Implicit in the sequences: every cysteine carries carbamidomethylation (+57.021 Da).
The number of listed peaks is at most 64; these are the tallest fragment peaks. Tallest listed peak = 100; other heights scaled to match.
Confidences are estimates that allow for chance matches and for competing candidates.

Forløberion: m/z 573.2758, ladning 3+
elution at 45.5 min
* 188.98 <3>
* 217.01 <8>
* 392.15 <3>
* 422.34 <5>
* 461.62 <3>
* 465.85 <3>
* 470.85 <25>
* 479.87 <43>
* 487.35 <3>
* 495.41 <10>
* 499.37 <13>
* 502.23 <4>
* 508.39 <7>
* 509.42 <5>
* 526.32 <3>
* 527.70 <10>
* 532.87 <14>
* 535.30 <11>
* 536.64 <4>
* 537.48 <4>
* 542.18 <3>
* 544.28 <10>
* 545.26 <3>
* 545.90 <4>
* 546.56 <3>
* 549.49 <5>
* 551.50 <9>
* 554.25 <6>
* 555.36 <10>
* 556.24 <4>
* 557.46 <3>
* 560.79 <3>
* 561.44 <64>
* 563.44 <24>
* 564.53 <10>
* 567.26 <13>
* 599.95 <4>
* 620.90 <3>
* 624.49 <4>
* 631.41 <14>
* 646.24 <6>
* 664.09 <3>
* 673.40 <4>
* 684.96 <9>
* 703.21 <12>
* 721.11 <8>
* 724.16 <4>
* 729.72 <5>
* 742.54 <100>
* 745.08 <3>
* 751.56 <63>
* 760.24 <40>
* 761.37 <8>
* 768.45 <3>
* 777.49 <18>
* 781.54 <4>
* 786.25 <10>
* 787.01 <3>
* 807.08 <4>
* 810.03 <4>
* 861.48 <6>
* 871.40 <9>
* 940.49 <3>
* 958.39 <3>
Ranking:
1) SEDKDAGGPTEEELLK (prob. 0.99)
Molecular formula: C71H116N18O31
Error: +0.1 ppm
Intensity explained: 65%
Residues whose order the peaks leave open: S1-E2, D3-A6, G8-P9, T10-E11
Fragment ions: 188.98 (a2); 217.01 (b2); 470.85 (b10-H2O++ or y8-H2O++); 479.87 (y8++ or b10++); 499.37 (y9-H2O++); 502.23 (y4); 508.39 (y9++); 527.70 (y10-H2O++); 535.30 (b11-H2O++); 536.64 (y10++); 544.28 (b11++); 563.44 (y11-H2O++); 567.26 (precursor-H2O+++); 631.41 (y5); 646.24 (b6); 673.40 (b13++); 684.96 (y13-H2O++); 703.21 (b7); 729.72 (b14++); 742.54 (y14-H2O++); 751.56 (y14++); 760.24 (b8 or y6); 777.49 (b15-H2O++); 786.25 (b15++); 861.48 (y7)

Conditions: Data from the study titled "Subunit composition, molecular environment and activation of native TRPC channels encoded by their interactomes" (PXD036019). Species listed for the study: Mus musculus and Rattus norvegicus. Digestion: trypsin. Fragment tolerance: 0.5 m/z.